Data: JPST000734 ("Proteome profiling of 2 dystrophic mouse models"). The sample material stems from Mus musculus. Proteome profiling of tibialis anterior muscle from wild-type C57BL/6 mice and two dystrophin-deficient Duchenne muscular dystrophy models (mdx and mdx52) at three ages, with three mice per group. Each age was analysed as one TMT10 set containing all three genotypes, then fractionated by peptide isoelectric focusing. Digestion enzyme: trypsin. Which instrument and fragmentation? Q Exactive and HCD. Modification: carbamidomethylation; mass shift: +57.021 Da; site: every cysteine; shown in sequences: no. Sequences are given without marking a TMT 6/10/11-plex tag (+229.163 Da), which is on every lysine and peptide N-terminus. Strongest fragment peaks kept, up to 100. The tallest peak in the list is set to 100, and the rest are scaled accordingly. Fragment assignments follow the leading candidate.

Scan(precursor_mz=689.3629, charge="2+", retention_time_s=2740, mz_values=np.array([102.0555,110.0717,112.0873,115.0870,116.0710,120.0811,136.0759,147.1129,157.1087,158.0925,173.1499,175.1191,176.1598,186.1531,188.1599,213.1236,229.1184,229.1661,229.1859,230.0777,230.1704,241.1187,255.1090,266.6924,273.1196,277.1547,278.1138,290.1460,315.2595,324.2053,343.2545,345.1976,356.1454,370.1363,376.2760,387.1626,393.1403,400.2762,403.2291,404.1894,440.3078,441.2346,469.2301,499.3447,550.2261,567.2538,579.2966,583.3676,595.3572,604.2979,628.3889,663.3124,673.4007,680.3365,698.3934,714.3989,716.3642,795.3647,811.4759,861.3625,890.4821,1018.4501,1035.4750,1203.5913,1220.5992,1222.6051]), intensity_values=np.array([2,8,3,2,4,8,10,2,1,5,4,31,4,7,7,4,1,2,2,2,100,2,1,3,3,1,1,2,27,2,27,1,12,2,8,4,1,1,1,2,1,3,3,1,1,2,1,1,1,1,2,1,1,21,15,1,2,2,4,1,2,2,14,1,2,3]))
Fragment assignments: 175.1191 y1 +R; 290.1460 y2 +D; 404.1894 y3 +N; 567.2538 y4 +Y; 680.3365 y5 +L; 795.3647 y6 +D; 1035.4750 y8 +PE(me); 343.2545 b1 +L; 440.3078 b2 +P; 583.3676 b3 +E(me); 698.3934 b4 +D; 811.4759 b5 +L; 157.1087 y1-H2O; 158.0925 y1-NH3; 273.1196 y2-NH3; 387.1626 y3-NH3; 550.2261 y4-NH3; 663.3124 y5-NH3; 1018.4501 y8-NH3; 315.2595 a1; 213.1236 int PE(me)-CO; 229.1184 int DL; 230.0777 int ND; 241.1187 int PE(me); 277.1547 int LY; 278.1138 int YN; 356.1454 int PE(me)D; 393.1403 int YND; 469.2301 int PE(me)DL; 112.0873 imm(R-NH3); 136.0759 imm(Y); 230.1704 whole tag
Top candidate: LPE(me)DLYNDR
Estimated confidence: 90%
Mods: methylation on E3
Chemical formula: C58[13C]4H97N14[15N]O20
Precursor mass error: -1.9 ppm
Intensity explained: 77%
Cleavages seen: 8 of 8
Species: Mus musculus
Precursor neutral mass: 1376.711 Da
Residues whose order the peaks leave open: none